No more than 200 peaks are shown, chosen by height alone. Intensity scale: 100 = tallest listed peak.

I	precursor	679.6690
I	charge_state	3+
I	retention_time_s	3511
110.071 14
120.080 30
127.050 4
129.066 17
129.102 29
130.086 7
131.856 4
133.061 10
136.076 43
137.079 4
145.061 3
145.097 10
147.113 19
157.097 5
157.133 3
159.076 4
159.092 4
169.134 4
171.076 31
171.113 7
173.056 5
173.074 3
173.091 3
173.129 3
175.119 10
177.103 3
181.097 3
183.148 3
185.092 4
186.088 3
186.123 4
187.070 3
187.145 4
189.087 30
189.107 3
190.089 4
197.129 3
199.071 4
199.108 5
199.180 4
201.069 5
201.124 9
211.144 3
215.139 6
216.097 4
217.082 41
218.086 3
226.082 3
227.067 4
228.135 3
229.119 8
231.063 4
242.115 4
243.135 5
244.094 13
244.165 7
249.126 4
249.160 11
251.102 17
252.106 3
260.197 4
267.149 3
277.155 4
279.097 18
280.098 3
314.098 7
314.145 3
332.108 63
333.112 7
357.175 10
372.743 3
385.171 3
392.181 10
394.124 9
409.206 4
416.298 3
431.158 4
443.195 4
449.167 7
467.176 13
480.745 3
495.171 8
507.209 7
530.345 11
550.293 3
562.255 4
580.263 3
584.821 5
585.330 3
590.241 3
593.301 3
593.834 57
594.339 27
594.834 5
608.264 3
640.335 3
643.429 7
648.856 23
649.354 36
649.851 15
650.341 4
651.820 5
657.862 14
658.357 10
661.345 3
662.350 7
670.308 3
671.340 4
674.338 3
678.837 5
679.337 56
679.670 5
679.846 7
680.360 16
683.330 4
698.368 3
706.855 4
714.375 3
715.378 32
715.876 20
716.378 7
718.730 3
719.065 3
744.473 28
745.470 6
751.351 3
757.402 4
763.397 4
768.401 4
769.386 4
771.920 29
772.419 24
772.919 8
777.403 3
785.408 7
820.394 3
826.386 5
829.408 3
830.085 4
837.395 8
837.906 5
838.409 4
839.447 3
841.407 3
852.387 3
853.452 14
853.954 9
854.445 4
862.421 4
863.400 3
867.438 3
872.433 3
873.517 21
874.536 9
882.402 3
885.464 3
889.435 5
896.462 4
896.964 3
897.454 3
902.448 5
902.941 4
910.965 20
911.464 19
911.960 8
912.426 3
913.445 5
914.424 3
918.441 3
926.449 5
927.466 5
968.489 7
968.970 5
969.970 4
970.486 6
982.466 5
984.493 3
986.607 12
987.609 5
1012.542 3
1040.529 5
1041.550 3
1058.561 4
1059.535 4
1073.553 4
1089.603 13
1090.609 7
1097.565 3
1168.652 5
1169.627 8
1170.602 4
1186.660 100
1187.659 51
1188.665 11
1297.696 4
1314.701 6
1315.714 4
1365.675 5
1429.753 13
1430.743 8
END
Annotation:
147.11,y1
260.20,y2
416.30,y3
530.35,y4
643.43,y5
744.47,y6
372.74,y6++
873.52,y7
986.61,y8
1089.60,y9
1186.66,y10
593.83,y10++
657.86,y11++
1429.75,y12
715.38,y12++
771.92,y13++
853.45,y14++
910.97,y15++
217.08,b2
332.11,b3
495.17,b4
129.10,y1-H2O
130.09,y1-NH3
1168.65,y10-H2O
1169.63,y10-NH3
1297.70,y11-NH3
648.86,y11-H2O++
649.35,y11-NH3++
902.45,y15-NH3++
199.07,b2-H2O
314.10,b3-H2O
590.24,b5-H2O
189.09,a2
467.18,a4
679.67,p+++
173.07,internal-PC-CO
187.15,internal-TI-CO
197.13,internal-TI-H2O
201.07,internal-PC
201.12,internal-LD-CO
215.14,internal-TI
216.10,internal-DQ-CO
228.14,internal-IN
229.12,internal-LD
231.06,internal-DD
243.14,internal-LE
244.09,internal-DQ
249.16,internal-YL-CO
251.10,internal-DY-CO
277.16,internal-YL
279.10,internal-DY
357.18,internal-LDQ
392.18,internal-DYL
394.12,internal-DDY
443.20,internal-PCLE
507.21,internal-DDYL
136.08,immonium Y
137.08,immonium Y M+1
190.09,a2 M+1
218.09,b2 M+1
252.11,internal-DY-CO M+1
280.10,internal-DY M+1
333.11,b3 M+1
594.34,y10++ M+1
649.85,y11-NH3++ M+1
715.88,y12++ M+1
716.38,y12++ M+2
745.47,y6 M+1
772.42,y13++ M+1
772.92,y13++ M+2
853.95,y14++ M+1
902.94,y15-NH3++ M+1
911.46,y15++ M+1
911.96,y15++ M+2
987.61,y8 M+1
1090.61,y9 M+1
1187.66,y10 M+1
1188.67,y10 M+2
Best candidate: TDDYLDQPCLETINRIK
Chance of being right: 0.99
Chemical formula: C87H141N23O31S | Monoisotopic mass: 2035.9885 Da | Explained intensity: 63% | Bond coverage: 15 of 16 | Protein match: Rab GDP dissociation inhibitor alpha (Gdi1, P50396) | Residues: 194-210 | Taxon: Mus musculus | Observed mass: 2035.985 Da | Order not fixed by the main ion series: T1-D2

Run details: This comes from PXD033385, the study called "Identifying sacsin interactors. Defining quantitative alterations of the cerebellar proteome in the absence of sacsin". The study's record names Homo sapiens and Mus musculus. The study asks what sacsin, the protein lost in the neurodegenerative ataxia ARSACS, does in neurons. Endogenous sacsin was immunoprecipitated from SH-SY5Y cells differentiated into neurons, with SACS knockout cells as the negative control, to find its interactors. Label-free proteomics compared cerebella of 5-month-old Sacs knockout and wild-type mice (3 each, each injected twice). Sample details: strain: C57BL/6; material: cerebellum; genotype: wild type; extract: whole tissue lysate (8 M urea); method: Orbitrap Exploris 480. Peptides were generated by digestion with trypsin. Fragmentation technique: HCD.